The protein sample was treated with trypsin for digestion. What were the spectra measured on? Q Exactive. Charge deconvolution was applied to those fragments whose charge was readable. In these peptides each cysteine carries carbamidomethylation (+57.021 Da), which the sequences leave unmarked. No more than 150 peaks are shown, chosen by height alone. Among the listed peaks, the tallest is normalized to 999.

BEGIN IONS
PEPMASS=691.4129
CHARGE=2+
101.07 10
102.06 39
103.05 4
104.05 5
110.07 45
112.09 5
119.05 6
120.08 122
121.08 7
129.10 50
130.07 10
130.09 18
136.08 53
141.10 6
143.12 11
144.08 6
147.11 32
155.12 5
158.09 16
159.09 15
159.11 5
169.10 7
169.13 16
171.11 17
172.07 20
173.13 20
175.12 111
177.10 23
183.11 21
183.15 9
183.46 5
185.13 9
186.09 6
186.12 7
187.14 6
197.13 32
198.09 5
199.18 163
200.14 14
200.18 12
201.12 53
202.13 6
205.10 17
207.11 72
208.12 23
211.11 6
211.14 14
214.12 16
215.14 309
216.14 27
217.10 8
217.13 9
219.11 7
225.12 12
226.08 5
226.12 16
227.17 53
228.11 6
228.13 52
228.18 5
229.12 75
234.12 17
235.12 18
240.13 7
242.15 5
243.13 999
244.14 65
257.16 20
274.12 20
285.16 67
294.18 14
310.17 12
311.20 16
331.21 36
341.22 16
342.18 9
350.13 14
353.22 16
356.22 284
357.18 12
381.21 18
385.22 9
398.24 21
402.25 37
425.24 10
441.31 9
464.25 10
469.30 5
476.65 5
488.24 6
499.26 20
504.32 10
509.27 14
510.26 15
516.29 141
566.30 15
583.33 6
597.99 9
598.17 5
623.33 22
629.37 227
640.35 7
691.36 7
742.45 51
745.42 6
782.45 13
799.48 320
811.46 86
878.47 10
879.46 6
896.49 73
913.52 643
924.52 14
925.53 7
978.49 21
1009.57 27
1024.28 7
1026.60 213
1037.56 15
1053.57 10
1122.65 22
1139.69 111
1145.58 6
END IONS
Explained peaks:
b2+ 243.13
y9+ 913.52
y8+ 799.48
a2+ 215.14
b3+ 356.22
y6+ 629.37
y10+ 1026.60
LI-CO internal 199.18
y5+ 516.29
y1+ 175.12
y11+ 1139.69
y9-NH3+ 896.49
ING internal 285.16
b2+ iso1 244.14
LI internal 227.17
IN internal 228.13
y7+ 742.45
immonium E 102.06
y4+ 402.25
y3+ 331.21
a2+ iso1 216.14
b6-NH3+ 623.33
LING internal 398.24
y5-NH3+ 499.26
y2-NH3+ 257.16
NG internal 172.07
GL internal 171.11
LIN internal 341.22
y1-NH3+ 158.09
IN-CO internal 200.14
y8-NH3+ 782.45
LI-CO internal iso1 200.18
b2-H2O+ 225.12
GL-CO internal 143.12
a4+ 441.31
y4-NH3+ 385.22
NAGV internal 342.18
NG-CO internal 144.08
NA internal 186.09
immonium R-NH3 112.09
b4+ 469.30
LI internal iso1 228.18
Likeliest peptide: IELINGLINAGVR (prob. 0.99)
PTMs: none
Calculated monoisotopic mass: 1380.8089 Da
Matched intensity: 75%
Bond coverage: 10 of 12
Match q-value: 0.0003